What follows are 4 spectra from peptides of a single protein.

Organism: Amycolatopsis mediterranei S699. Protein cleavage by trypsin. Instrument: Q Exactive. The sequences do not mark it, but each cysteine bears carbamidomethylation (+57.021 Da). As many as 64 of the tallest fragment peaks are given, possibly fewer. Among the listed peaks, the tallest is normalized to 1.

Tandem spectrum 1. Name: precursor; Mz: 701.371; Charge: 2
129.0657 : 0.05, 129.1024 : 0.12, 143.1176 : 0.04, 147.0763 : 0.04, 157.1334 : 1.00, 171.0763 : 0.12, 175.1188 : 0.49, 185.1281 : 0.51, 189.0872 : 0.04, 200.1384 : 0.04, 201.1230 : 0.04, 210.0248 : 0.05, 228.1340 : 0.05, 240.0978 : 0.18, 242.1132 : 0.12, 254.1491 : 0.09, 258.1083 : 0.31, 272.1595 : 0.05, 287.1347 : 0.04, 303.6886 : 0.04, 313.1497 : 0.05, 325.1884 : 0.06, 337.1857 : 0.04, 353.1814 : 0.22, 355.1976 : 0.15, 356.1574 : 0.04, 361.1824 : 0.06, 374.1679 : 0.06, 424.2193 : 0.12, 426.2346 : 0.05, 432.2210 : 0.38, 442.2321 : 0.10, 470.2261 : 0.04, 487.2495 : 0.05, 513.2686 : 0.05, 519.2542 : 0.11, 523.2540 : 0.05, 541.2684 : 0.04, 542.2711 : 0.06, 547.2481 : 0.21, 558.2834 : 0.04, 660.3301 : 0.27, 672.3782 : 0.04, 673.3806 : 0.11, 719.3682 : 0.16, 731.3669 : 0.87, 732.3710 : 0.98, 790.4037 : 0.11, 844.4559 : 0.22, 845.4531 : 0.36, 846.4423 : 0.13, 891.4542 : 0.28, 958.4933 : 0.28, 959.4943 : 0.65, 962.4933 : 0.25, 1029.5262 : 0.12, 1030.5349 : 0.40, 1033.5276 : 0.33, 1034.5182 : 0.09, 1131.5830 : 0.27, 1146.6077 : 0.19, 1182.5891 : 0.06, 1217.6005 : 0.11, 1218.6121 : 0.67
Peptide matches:
#1 AISTANIALDAADR, 0.99
Fragment matches: 175.1188 y1; 361.1824 y3; 432.2210 y4; 547.2481 y5; 660.3301 y6; 731.3669 y7; 844.4559 y8; 958.4933 y9; 1029.5262 y10; 1217.6005 y12; 185.1281 b2; 272.1595 b3; 558.2834 b6; 254.1491 b3-H2O; 355.1976 b4-H2O; 426.2346 b5-H2O; 157.1334 a2; 258.1083 internal DAA; 287.1347 internal TAN; 374.1679 internal STAN

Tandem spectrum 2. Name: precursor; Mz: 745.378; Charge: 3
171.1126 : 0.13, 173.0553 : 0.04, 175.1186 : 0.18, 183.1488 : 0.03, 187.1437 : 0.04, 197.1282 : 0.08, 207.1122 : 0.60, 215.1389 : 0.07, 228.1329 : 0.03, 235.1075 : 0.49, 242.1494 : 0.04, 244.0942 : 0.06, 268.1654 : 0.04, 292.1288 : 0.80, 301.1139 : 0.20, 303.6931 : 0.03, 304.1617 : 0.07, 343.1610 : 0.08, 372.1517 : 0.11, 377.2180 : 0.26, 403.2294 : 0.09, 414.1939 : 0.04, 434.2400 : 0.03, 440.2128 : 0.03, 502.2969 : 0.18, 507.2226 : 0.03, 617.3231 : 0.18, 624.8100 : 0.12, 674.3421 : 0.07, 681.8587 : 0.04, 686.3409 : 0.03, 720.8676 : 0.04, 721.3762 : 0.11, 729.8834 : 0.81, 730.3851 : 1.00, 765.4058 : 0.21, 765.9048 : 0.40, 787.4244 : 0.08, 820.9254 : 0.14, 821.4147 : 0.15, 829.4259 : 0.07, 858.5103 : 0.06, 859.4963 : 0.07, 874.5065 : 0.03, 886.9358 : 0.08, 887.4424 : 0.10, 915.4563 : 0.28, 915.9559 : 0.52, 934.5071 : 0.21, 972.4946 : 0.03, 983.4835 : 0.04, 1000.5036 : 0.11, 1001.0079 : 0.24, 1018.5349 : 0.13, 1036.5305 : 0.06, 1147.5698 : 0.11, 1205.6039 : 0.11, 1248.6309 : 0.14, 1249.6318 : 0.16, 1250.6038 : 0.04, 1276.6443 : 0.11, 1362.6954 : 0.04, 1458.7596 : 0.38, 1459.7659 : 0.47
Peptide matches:
#1 YAGLGDQAPLTECLKDVVER, 0.99
Fragment matches: 175.1186 y1; 304.1617 y2; 403.2294 y3; 502.2969 y4; 617.3231 y5; 858.5103 y7; 1018.5349 y8; 1147.5698 y9; 1248.6309 y10; 624.8100 y10^2+; 1458.7596 y12; 729.8834 y12^2+; 765.4058 y13^2+; 829.4259 y14^2+; 886.9358 y15^2+; 915.4563 y16^2+; 1000.5036 y18^2+; 235.1075 b2; 292.1288 b3; 721.3762 y12-NH3^2+; 820.9254 y14-NH3^2+; 207.1122 a2; 171.1126 internal GL; 173.0553 internal GD; 187.1437 internal LT-CO; 197.1282 internal LT-H2O; 215.1389 internal LT; 228.1329 internal GLG; 242.1494 internal AGL; 244.0942 internal DQ; 301.1139 internal GDQ; 343.1610 internal GLGD; 372.1517 internal GDQA; 730.3851 y12^2+ 13C; 887.4424 y15^2+ 13C; 915.9559 y16^2+ 13C; 1001.0079 y18^2+ 13C; 1249.6318 y10 13C; 1459.7659 y12 13C

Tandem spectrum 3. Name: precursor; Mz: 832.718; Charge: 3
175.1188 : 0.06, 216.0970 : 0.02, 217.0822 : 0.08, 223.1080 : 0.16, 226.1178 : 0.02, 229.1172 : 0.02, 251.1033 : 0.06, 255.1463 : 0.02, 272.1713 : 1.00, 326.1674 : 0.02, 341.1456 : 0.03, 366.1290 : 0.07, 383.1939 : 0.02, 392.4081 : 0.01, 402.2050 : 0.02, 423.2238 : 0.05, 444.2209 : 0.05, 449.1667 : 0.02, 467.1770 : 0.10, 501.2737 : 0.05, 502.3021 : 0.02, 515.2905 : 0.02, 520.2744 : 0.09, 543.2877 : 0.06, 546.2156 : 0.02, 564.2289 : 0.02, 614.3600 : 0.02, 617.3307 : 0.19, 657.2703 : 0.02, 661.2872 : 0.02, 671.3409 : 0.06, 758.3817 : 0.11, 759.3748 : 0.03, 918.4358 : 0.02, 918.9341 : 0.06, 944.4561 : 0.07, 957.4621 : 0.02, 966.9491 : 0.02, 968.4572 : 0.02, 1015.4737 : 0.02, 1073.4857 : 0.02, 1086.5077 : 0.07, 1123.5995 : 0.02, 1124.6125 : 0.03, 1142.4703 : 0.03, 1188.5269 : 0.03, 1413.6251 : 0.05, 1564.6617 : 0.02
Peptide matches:
#1 SYDTPPPPIDPQDEWSQVGDPR, 0.99
Fragment matches: 175.1188 y1; 272.1713 y2; 444.2209 y4; 543.2877 y5; 671.3409 y6; 758.3817 y7; 944.4561 y8; 1073.4857 y9; 1188.5269 y10; 1413.6251 y12; 918.4358 y16^2+; 966.9491 y17^2+; 1015.4737 y18^2+; 251.1033 b2; 366.1290 b3; 467.1770 b4; 564.2289 b5; 661.2872 b6; 968.4572 b9; 255.1463 y2-NH3; 449.1667 b4-H2O; 546.2156 b5-H2O; 223.1080 a2; 216.0970 internal SQ; 217.0822 internal DT; 226.1178 internal PQ; 229.1172 internal ID; 341.1456 internal DPQ; 423.2238 internal PPID; 502.3021 internal PPPPI; 520.2744 internal PPPID; 617.3307 internal PPPPID

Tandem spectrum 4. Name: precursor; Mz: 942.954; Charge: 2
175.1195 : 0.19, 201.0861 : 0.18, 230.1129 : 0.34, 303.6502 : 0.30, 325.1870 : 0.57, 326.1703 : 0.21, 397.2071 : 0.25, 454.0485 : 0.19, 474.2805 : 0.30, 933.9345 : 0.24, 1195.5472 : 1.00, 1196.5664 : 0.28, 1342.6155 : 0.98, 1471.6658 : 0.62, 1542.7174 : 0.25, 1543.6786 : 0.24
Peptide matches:
#1 QTLAEFGEEQFMLWR, 0.99
Fragment matches: 175.1195 y1; 474.2805 y3; 1195.5472 y9; 1342.6155 y10; 1471.6658 y11; 1542.7174 y12; 230.1129 b2; 325.1870 b3-H2O; 326.1703 b3-NH3; 397.2071 b4-NH3; 933.9345 prec-H2O^2+; 201.0861 internal AE

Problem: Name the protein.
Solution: 2,3-bisphosphoglycerate-dependent phosphoglycerate mutase (gpmA, A0A9R0NQX3).

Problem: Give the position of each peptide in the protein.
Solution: AISTANIALDAADR (64-77), QTLAEFGEEQFMLWR (103-117), SYDTPPPPIDPQDEWSQVGDPR (119-140), YAGLGDQAPLTECLKDVVER (141-160).

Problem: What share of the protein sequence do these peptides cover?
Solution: The covered part amounts to 71 of 249 residues (29%).